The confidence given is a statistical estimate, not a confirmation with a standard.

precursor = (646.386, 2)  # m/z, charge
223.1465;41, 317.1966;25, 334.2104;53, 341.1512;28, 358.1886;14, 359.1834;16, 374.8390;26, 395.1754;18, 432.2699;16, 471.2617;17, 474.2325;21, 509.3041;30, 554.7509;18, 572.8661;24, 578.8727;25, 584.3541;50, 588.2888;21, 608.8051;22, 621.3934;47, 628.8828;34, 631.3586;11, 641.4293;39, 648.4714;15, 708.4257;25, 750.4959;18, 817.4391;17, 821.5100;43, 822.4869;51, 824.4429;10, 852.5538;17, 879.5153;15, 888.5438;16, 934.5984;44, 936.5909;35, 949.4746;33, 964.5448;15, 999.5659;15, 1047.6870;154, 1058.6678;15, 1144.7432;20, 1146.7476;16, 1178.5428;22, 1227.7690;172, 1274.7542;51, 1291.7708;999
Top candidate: M[Oxidation]PILISK[hydroxyisobutyryl]IFK
Conf.: toss-up
Close rivals: M[Oxidation]PILISKIFK[hydroxyisobutyryl] - long shot
Too few site-determining ions to place the modification firmly.
Fragment annotation under the best match:
- b4, 471.2617
- y9^2+, 572.8661
- b5, 584.3541
- y4, 621.3934
- y5, 708.4257
- y6, 821.5100
- y7, 934.5984
- y8, 1047.6870
- y9, 1144.7432
- prec, 1291.7708

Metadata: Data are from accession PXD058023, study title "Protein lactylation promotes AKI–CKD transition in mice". Derived from Mus musculus. Kidney tissue ground in liquid nitrogen and lysed in 8 M urea with deacetylase inhibitors (NAM, TSA). Proteins reduced with DTT, alkylated with iodoacetamide and digested with trypsin. Lactyl-lysine peptides enriched, analysed by LC-MS/MS on a timsTOF Pro. The protease here was trypsin. Acquired on timsTOF Pro. Charge deconvolution was applied to those fragments whose charge was readable.